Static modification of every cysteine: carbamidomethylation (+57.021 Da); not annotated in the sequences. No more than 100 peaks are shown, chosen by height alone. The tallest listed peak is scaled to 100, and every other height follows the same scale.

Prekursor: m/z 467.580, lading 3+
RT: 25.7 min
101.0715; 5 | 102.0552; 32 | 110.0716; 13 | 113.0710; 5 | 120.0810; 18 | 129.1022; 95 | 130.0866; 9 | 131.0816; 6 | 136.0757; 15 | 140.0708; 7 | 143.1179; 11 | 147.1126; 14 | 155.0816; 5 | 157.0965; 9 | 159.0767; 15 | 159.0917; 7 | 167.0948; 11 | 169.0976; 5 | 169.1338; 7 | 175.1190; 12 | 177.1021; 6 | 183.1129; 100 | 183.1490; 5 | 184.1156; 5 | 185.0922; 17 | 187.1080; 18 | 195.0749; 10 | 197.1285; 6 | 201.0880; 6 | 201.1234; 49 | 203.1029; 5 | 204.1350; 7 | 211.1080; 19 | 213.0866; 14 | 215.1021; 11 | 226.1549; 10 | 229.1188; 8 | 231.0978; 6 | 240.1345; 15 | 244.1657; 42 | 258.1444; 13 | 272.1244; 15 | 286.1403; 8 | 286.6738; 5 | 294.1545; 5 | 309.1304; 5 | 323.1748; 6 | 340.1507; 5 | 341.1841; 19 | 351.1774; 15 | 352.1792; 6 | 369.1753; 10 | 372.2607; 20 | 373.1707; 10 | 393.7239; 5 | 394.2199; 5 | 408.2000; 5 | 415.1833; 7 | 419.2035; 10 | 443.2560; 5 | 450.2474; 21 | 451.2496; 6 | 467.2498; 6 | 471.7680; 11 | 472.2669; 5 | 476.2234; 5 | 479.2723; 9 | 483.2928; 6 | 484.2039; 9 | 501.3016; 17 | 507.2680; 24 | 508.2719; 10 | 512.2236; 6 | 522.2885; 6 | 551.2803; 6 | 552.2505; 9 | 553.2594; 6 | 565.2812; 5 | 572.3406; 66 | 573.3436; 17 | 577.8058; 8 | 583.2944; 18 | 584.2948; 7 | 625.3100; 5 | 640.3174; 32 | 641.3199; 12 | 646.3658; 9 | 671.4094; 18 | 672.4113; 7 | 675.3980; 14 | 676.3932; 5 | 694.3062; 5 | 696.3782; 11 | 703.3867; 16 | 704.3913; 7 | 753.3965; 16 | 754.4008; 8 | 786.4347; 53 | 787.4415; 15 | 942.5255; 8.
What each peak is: y1 +K at 147.1126, y2 +P at 244.1657, y3 +K at 372.2607, y4 +E at 501.3016, y5 +A at 572.3406, y5++ at 286.6738, y6 +V at 671.4094, y7 +D at 786.4347, y7++ at 393.7239, y8++ +V at 443.2560, y9 +G at 942.5255, y9++ at 471.7680, y10++ +T at 522.2885, b2 +EV at 229.1188, y1-H2O at 129.1022, y1-NH3 at 130.0866, y2-H2O at 226.1549, y4-H2O at 483.2928, y11-H2O++ at 577.8058, b2-H2O at 211.1080, b3-H2O at 340.1507, a1 at 102.0552, a2 at 201.1234, internal TGV-H2O at 240.1345, internal TGV at 258.1444, internal GVD at 272.1244, internal DVA at 286.1403, internal TGVD at 373.1707, internal DVAE at 415.1833, y9++ isotope at 472.2669, y5 isotope at 573.3436, y6 isotope at 672.4113, y7 isotope at 787.4415
Peptide: EVETGVDVAEKPK
Probability correct: 99%
Next best: none
Calculated monoisotopic mass: 1399.7195 Da
Explained intensity: 46%
Bonds covered: 11 of 12
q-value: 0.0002
Neutral mass: 1399.718 Da
Residues the ladder does not order: E1-V2

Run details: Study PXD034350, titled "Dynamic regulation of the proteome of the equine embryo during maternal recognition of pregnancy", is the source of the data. Sample from Equus caballus. The study examines how the proteome and transcriptome of the equine embryo change during maternal recognition of pregnancy. Embryos were collected by uterine flushing from mares on days 10 to 13 after ovulation, and proteins were compared mainly between small (≤5 mm) and large (≥7 mm) embryos. Embryo samples concentrated on 10K Amicon filters, short SDS-PAGE, in-gel reduction, alkylation, LysC and trypsin digestion; nano-LC on a 50 cm C18 EasySpray column coupled to a Q Exactive HF-X, data-dependent acquisition, MaxQuant analysis. Sample details: material: embryo (conceptus). Digestion was done with trypsin. The data were collected using HCD fragmentation.